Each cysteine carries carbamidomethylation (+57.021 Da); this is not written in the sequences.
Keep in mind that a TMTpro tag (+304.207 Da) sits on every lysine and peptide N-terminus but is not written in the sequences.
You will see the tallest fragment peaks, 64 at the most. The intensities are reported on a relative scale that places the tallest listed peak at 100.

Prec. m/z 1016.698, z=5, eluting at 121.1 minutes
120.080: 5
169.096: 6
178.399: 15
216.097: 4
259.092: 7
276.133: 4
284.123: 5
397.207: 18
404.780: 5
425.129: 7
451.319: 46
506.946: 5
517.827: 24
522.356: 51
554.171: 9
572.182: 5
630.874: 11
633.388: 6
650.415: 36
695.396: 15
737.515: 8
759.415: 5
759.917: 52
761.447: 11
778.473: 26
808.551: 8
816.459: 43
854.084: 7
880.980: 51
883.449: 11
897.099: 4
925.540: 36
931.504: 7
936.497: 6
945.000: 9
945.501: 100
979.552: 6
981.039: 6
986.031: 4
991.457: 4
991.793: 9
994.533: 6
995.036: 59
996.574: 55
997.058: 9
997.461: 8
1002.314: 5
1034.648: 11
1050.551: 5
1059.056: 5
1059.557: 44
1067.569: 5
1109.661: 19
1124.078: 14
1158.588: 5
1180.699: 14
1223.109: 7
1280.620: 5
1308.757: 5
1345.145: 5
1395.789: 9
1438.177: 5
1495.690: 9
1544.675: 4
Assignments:
y1 +K 451.319
y2 +A 522.356
y3 +Q 650.415
y4 +Q 778.473
y5 +F 925.540
y6 +A 996.574
y7 +I 1109.661
y8 +A 1180.699
y9 +Q 1308.757
y10 +S 1395.789
b1 +K 737.515
b2 +A 808.551
b2^2 404.780
b4 +PE 1034.648
b4^2 517.827
b6^2 +PE 630.874
b7^2 +E 695.396
b8^2 +E 759.917
b9^2 +I 816.459
b10^2 +E 880.980
b11^2 +E 945.501
b12^2 +V 995.036
b13^2 +E 1059.557
b14^2 +E 1124.078
b21^2 1544.675
y3-17 633.388
y4-17 761.447
y6-17 979.552
b11-18^2 936.497
b12-18^2 986.031
b13-18^2 1050.551
b15-98^2 1158.588
b16-98^2 1223.109
b17-98^2 1280.620
b18-98^2 1345.145
b20-98^2 1438.177
b21-98^2 1495.690
internal-AP 169.096
internal-SQ 216.097
internal-EE 259.092
internal-FQ 276.133
internal-DPA 284.123
internal-DPAL 397.207
imm(F) 120.080
Possible identities:
1. KAPEPEEEIEEVEES(ph)EDEGEDPALDSLSQAIAFQQAK - 0.99
Elemental formula: C197[13C]21H344N45[15N]6O84P
Monoisotopic mass: 5078.4478 Da
Bonds covered: 23 of 36
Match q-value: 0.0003
Taxon: Homo sapiens
Observed mass: 5078.454 Da
Order taken from the database: P3-E4, P5-E6, S15-D21, P22-L27

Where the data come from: The sample material stems from Homo sapiens. Experimental condition: extract: phosphopeptide enrichment (Fe-NTA). For digestion, trypsin was used. Recorded with HCD fragmentation (instrument: Orbitrap Fusion Lumos).